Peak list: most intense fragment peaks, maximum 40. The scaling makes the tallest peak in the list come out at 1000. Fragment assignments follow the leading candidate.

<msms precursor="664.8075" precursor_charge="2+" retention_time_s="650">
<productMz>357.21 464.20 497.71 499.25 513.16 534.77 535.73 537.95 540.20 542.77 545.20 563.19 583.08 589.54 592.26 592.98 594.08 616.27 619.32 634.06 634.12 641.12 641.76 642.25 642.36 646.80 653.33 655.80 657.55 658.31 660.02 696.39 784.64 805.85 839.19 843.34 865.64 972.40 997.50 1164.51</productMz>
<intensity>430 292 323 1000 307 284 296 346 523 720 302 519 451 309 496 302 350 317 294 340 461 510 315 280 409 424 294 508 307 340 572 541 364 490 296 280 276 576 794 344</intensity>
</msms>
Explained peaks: {"499.25": "y8++", "997.50": "y8", "542.77": "y9++", "972.40": "b8", "540.20": "b5-H2O", "655.80": "parent-H2O++", "357.21": "y3", "642.36": "y5", "1164.51": "b10-H2O", "843.34": "b7"}
Assignment: EDSPEEREPLQ
Est. probability: 99%
Theoretical neutral mass: 1327.5892 Da
Explained intensity: 34%
Precursor neutral mass: 1327.600 Da

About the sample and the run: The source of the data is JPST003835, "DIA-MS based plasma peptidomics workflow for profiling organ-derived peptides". Sample species: Mus musculus. Conditions of this sample: material: liver; extract: endogenous peptide extract. The peptides under study were measured in the absence of a protease digestion step. MS/MS acquired on timsTOF HT.